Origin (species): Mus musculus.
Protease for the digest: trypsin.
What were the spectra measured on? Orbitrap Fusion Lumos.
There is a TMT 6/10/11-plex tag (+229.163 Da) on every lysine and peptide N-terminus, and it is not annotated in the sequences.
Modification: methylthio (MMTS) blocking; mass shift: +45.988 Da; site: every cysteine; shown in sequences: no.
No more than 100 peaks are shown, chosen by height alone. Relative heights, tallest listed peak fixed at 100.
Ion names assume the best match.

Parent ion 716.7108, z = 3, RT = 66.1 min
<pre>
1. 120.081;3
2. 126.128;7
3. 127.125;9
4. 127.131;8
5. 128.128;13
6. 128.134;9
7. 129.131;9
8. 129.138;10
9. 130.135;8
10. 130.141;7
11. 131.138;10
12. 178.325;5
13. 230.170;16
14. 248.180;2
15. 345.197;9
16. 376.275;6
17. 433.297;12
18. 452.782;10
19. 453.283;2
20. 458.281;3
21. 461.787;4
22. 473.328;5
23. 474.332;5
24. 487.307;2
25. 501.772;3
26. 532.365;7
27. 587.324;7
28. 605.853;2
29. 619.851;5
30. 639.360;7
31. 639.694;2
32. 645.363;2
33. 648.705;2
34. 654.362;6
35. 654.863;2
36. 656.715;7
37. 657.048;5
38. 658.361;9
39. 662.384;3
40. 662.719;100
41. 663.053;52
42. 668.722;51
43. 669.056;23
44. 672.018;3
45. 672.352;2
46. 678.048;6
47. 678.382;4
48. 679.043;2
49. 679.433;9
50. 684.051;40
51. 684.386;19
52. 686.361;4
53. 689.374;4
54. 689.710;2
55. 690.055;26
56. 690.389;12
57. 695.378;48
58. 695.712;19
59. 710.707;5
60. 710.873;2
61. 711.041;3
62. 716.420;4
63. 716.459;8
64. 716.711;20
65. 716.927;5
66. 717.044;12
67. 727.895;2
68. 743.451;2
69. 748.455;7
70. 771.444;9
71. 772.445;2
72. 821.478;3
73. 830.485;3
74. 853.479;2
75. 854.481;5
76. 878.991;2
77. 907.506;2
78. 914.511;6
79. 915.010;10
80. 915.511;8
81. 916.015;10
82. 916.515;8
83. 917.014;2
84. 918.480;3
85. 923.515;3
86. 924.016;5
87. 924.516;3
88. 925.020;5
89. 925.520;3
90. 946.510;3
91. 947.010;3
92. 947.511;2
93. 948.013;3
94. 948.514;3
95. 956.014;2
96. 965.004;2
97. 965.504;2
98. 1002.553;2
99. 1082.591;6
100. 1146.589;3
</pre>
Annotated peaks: 376.275 y1, 433.297 y2, 532.365 y3, 679.433 y4, 501.772 y6^2, 345.197 b1, 458.281 b2, 587.324 b3, 658.361 b4, 771.444 b5, 918.480 b6, 1146.589 b8, 748.455 y5-98, 452.782 y6-98^2, 853.479 y13-98^2, 854.481 b6-64, 1082.591 b8-64, 686.361 b10-98^2, 743.451 a5, 684.051 p-98^3, 695.378 p-64^3, 710.707 p-18^3, 716.711 p^3, 120.081 imm(F), 230.170 cleaved tag, 126.128 reporter ion, 127.125 reporter ion, 127.131 reporter ion, 128.128 reporter ion, 128.134 reporter ion, 129.131 reporter ion, 129.138 reporter ion, 130.135 reporter ion, 130.141 reporter ion, 131.138 reporter ion, 453.283 y6-98^2 iso1, 684.386 p-98^3 iso1, 695.712 p-64^3 iso1, 711.041 p-18^3 iso1, 717.044 p^3 iso1, 772.445 b5 iso1
Match: DLEALM(ox)LDRS(ph)FVGK
Match confidence: 99%
Monoisotopic mass: 2147.1103 Da
Mass error: +0.1 ppm
Share of listed intensity explained: 46%
Cleavages seen: 11 of 13
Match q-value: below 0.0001
Measured neutral mass: 2147.111 Da